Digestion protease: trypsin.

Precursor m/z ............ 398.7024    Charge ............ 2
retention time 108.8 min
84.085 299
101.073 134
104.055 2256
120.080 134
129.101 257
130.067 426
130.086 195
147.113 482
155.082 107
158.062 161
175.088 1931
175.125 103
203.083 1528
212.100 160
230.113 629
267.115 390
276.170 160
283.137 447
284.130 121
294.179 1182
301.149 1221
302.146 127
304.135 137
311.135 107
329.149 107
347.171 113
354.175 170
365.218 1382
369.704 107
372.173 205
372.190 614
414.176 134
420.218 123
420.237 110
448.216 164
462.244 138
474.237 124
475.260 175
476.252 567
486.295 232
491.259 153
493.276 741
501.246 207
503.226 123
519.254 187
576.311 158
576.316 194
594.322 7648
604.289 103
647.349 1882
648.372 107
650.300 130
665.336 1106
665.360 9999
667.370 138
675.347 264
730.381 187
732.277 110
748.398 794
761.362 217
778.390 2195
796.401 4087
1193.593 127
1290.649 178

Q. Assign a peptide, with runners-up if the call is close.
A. MATQAFK
Estimated confidence: confident

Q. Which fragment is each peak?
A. 665.360 -> y6, 594.322 -> y5, 796.401 -> parent, 104.055 -> M immonium, 175.088 -> a2, 647.349 -> y6-H2O, 203.083 -> b2, 365.218 -> y3, 301.149 -> internal ATQ, 294.179 -> y2, 493.276 -> y4, 230.113 -> internal TQ, 372.190 -> internal ATQA, 476.252 -> y4-NH3, 147.113 -> y1, 283.137 -> internal ATQ-H2O, 129.101 -> y1-H2O, 130.086 -> y1-NH3, 576.316 -> y5-H2O, 448.216 -> internal TQAF, 212.100 -> internal TQ-H2O, 276.170 -> y2-H2O, 304.135 -> b3, 120.080 -> F immonium, 414.176 -> b4-H2O, 650.300 -> b6, 503.226 -> b5, 347.171 -> internal QAF

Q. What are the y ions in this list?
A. y1, y2, y3, y4, y5 and y6.

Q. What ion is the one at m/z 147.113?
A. Assignment for m/z 147.113: y1, i.e. the last residue (K), charge 1+.